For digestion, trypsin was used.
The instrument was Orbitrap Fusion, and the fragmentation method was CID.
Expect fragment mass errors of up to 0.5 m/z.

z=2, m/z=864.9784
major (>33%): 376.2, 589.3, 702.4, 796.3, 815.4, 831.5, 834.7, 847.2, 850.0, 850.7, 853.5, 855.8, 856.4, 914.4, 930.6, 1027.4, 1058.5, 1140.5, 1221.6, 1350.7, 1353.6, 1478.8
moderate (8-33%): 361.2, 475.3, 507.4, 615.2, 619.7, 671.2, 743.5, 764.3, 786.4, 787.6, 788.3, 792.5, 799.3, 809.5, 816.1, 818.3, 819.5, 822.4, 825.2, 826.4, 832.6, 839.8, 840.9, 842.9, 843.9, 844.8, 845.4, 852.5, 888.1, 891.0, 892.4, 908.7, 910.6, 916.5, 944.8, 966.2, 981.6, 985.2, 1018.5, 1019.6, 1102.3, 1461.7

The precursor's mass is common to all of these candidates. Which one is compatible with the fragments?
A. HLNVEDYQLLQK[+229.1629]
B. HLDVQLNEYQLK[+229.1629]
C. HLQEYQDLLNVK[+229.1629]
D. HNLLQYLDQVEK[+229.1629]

C
Matched ions (b and y): 4 for A, 5 for B, 17 for C and 4 for D.

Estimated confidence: 99%
Ion assignments: y1 at 376.2; y2 at 475.3; y3 at 589.3; y4 at 702.4; y5 at 815.4; y6 at 930.6; y7 at 1058.5; y8 at 1221.6; y9 at 1350.7; y10 at 1478.8; y11^2 at 796.3; b5 at 671.2; b6 at 799.3; b7 at 914.4; b8 at 1027.4; b9 at 1140.5; b11 at 1353.6; b3-H2O at 361.2; precursor-H2O^2 at 855.8